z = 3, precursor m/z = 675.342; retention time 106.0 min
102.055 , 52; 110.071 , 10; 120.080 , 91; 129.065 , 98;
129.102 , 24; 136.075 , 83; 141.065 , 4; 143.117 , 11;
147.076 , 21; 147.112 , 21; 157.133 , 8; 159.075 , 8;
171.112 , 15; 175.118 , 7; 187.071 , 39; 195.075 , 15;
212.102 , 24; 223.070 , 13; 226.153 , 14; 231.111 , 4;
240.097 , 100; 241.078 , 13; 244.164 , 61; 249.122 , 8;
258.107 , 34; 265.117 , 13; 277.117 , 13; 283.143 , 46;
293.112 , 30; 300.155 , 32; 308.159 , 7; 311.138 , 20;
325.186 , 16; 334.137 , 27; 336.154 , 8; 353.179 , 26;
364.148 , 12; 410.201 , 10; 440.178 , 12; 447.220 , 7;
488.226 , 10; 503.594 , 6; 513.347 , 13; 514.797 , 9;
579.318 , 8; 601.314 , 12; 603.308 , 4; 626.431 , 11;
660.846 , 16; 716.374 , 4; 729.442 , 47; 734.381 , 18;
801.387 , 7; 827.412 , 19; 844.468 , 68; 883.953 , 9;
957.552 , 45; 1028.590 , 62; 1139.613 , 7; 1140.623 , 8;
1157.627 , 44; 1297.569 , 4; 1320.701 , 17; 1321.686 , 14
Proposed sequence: EQLGEFYEALDCLRIPK 0.99
Mods: none | Monoisotopic mass: 2023.0085 Da | Share of listed intensity explained: 81% | Backbone bonds with an ion: 13 of 16 | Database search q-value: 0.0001 | From protein: Alpha-1-acid glycoprotein 1 (ORM1, P02763) | Protein's organism: Homo sapiens | Residues whose order the peaks leave open: E1-Q2, G4-E5, R14-I15
Annotation: {"240.097": "b2-H2O", "120.080": "imm F", "136.075": "imm Y", "844.468": "y7", "1028.590": "y9", "244.164": "y2", "102.055": "a1", "729.442": "y6", "283.143": "int FY-CO", "957.552": "y8", "1157.627": "y10", "187.071": "int GE", "258.107": "b2", "300.155": "int LGE", "293.112": "int YE", "334.137": "int GEF", "353.179": "b3-H2O", "129.102": "y1-H2O", "147.112": "y1", "311.138": "int FY", "827.412": "y14 2+", "734.381": "y12 2+", "1320.701": "y11", "660.846": "y11 2+", "171.112": "int LG", "226.153": "y2-H2O", "241.078": "b2-NH3", "513.347": "y4", "277.117": "int EF", "265.117": "int YE-CO", "440.178": "int EFY", "364.148": "int YEA", "626.431": "y5", "143.117": "int LG-CO", "488.226": "int DCLR", "410.201": "b4-H2O", "883.953": "y15 2+", "514.797": "y9 2+", "1140.623": "y10-H2O isotope", "159.075": "int GE-CO", "249.122": "int EF-CO", "579.318": "y10 2+", "447.220": "int LGEF", "1139.613": "y10-H2O"}

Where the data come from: Organisms in this study: Mycobacterium tuberculosis and Homo sapiens. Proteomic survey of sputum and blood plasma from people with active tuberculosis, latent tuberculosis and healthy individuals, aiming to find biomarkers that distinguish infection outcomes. Proteins digested by filter-aided sample preparation (FASP) with trypsin; shotgun LC-MS/MS on an Ultimate 3000 nano-LC coupled to a Q Exactive mass spectrometer, data-dependent acquisition. Digestion: trypsin. The peptide ions were fragmented by HCD; the mass spectrometer was Q Exactive.